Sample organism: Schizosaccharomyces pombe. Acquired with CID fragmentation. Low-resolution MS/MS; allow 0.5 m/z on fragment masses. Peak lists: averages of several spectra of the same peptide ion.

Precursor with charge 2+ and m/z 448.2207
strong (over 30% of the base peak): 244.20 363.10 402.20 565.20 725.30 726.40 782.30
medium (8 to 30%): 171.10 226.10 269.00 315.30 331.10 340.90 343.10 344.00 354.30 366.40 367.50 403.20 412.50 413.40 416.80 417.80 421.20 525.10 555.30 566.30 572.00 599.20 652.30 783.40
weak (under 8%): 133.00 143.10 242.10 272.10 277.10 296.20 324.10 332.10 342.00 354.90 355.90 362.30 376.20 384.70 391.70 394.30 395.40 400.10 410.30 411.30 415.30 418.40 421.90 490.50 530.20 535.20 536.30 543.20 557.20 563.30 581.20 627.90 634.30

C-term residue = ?
The residue is lysine (K).

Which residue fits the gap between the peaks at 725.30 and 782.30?
Difference 57.00, in line with glycine (G) (residue mass 57.02).

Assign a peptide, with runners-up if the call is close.
1. LGC[Carbamidomethyl]YSAPK: 99%

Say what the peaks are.
| m/z | ion |
|---|---|
| 244.20 | y2 |
| 315.30 | y3 |
| 402.20 | y4 |
| 565.20 | y5 |
| 725.30 | y6 |
| 363.10 | y6(2+) |
| 782.30 | y7 |
| 391.70 | y7(2+) |
| 171.10 | b2 |
| 331.10 | b3 |
| 581.20 | b5 |
| 652.30 | b6 |
| 226.10 | y2-18 |
| 354.30 | y6-18(2+) |
| 563.30 | b5-18 |
| 634.30 | b6-18 |
| 143.10 | a2 |
| 403.20 | y4 iso1 |
| 566.30 | y5 iso1 |
| 726.40 | y6 iso1 |
| 783.40 | y7 iso1 |

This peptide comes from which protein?
Aspartate-semialdehyde dehydrogenase (hom2, P78780), residues 279 to 286.

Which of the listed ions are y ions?
y2, y3, y4, y5, y6 and y7.